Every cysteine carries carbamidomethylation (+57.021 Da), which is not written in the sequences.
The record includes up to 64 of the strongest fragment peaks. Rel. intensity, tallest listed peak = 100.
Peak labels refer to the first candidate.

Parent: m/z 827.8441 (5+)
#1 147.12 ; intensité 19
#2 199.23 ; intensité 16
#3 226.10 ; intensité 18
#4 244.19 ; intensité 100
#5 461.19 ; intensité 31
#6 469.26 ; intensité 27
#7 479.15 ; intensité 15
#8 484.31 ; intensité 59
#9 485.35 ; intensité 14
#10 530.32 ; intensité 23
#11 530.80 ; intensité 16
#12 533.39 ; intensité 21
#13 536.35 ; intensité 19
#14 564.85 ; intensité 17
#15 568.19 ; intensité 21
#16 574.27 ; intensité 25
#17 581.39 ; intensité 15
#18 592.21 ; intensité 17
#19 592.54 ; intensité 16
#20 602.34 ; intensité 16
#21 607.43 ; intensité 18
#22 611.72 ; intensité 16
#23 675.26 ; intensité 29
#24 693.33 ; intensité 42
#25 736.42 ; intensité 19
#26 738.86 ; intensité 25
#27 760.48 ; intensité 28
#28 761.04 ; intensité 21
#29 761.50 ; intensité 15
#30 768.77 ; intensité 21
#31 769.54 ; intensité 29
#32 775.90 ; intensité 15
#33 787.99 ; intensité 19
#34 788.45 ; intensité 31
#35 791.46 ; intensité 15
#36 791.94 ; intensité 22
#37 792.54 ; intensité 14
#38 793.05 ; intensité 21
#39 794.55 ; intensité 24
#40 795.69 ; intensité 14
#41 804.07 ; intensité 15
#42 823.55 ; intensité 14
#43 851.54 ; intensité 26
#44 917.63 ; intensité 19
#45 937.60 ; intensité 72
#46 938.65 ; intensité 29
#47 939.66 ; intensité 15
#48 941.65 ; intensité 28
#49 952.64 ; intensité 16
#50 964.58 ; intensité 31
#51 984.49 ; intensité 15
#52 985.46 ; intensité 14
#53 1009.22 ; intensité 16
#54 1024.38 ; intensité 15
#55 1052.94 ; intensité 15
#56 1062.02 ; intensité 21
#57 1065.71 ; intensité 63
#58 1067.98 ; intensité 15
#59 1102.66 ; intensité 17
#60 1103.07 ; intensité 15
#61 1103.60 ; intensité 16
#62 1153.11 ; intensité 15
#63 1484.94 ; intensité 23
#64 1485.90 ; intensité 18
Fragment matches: y1 at 147.12, y5 at 533.39, y7 at 769.54, y9 at 937.60, y14 at 1484.94, y20(2+) at 1102.66, y21(3+) at 768.77, y29(3+) at 1065.71, b4 at 484.31, b5 at 581.39, b7 at 794.55, b8 at 941.65, b10(2+) at 592.21, b13(2+) at 760.48, b14(2+) at 804.07, y2-H2O at 244.19, y8-NH3 at 823.55, b4 13C at 485.35, b7 13C at 795.69, y9 13C at 938.65, y14 13C at 1485.90
Sequence: LRVDPVNFKLLSHSLLVTLACHHPSDFTPAVHASLDK (high)
Modifications: only the fixed ones
Elemental formula: C187H296N52O52S
Error: +0.1 ppm
Share of listed intensity explained: 43%
Bond coverage: 14 of 36
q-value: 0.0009
Neutral mass: 4134.184 Da
Residues the ladder does not order: L1-D4, V6-N7, K9-L10, L11-H13, T18-H23, P24-T28, P29-A30, V31-H32, A33-D36

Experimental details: Digested with trypsin. Fragmentation used: HCD. MS2 resolution: low (0.5 m/z tolerance).